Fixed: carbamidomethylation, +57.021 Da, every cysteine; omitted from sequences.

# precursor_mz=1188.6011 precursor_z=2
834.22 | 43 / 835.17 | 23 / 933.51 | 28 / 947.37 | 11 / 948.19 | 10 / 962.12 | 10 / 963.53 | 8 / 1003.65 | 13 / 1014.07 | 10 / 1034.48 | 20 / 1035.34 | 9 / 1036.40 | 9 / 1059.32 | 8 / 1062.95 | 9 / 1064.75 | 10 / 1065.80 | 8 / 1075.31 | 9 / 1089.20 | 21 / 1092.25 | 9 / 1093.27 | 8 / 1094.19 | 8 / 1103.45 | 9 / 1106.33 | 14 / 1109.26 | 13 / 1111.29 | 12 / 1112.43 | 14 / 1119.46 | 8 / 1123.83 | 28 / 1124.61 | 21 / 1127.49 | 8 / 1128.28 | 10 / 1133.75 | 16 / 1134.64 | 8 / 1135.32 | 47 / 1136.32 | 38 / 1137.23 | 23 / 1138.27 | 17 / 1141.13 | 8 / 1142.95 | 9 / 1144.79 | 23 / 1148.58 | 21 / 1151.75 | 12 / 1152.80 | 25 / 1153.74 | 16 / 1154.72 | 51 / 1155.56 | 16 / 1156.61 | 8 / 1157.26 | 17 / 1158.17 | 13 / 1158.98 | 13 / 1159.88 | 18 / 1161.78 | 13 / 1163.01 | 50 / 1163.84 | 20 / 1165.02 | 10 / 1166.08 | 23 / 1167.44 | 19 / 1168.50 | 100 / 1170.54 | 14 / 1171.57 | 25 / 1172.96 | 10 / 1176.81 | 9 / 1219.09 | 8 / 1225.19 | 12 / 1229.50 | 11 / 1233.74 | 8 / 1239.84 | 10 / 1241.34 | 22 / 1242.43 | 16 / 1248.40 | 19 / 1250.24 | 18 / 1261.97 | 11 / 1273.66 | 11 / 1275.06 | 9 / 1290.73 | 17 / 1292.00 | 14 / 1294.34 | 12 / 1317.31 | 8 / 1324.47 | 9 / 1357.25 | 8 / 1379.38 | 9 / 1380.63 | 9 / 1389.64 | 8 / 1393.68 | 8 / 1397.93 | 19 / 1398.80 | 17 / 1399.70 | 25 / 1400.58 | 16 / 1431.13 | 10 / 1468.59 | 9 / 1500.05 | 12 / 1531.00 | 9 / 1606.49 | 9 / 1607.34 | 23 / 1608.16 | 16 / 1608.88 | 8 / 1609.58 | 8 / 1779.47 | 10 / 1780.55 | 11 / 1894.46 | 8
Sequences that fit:
1. EGLALINGTQMITSLGCEALER [90%]
Explained intensity: 13%
Measured neutral mass: 2375.188 Da
Stretches of unproven order: E1-Q10, T13-S14, G16-R22
Identified fragments: 834.22: y(7), 947.37: y(8), 1135.32: y(10), 1248.40: y(11), 1379.38: y(12), 1324.47: b(13)-18, 835.17: y(7) 13C, 1136.32: y(10) 13C

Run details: Sample conditions: material: liver. The digestion used trypsin. The fragmentation method was CID. Fragment tolerance: 0.5 m/z.